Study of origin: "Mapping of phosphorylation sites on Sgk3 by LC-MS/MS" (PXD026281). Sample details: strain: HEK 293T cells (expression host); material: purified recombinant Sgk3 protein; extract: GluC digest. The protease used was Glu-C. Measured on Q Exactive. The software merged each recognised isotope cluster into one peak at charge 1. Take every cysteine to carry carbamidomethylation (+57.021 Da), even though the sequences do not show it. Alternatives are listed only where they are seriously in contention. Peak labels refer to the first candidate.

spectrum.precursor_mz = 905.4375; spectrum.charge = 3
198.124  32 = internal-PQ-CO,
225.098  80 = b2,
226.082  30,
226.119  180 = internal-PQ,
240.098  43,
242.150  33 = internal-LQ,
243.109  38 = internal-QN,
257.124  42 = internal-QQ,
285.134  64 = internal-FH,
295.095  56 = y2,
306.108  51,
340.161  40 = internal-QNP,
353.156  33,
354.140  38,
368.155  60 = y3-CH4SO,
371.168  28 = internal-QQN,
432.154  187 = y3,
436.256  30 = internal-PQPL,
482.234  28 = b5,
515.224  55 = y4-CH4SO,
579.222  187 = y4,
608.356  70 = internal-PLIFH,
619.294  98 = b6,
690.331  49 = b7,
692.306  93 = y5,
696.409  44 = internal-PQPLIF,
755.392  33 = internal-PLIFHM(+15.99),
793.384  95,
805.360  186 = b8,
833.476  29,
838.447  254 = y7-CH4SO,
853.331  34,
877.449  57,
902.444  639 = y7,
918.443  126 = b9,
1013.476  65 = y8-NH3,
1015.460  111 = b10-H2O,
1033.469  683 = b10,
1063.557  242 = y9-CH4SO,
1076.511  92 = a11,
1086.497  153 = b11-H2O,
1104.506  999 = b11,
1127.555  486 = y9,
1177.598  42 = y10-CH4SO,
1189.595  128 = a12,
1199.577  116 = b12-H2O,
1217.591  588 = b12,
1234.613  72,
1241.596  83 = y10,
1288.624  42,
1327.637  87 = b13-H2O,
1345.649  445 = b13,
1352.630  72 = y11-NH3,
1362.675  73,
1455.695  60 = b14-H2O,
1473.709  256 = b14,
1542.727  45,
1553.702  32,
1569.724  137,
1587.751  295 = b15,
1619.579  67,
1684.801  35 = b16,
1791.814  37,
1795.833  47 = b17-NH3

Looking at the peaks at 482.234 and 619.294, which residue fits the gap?
The interval measures 137.060 and matches histidine (H), residue mass 137.059.

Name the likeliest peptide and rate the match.
HSSLGHADLDALQQNPQPLIFHM(+15.99)E
Assignment confidence: 0.99
Also possible: none in contention

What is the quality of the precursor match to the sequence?
Against the calculated m/z of 905.4379, the error is -0.4 ppm.

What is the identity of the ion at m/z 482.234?
The annotation at m/z 482.234 is b5, which stands for the first 5 residues (HSSLG), charge 1+.

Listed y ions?
y2, y3, y4, y5, y7, y9 and y10.

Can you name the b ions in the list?
b2, b5, b6, b7, b8, b9, b10, b11, b12, b13, b14, b15 and b16.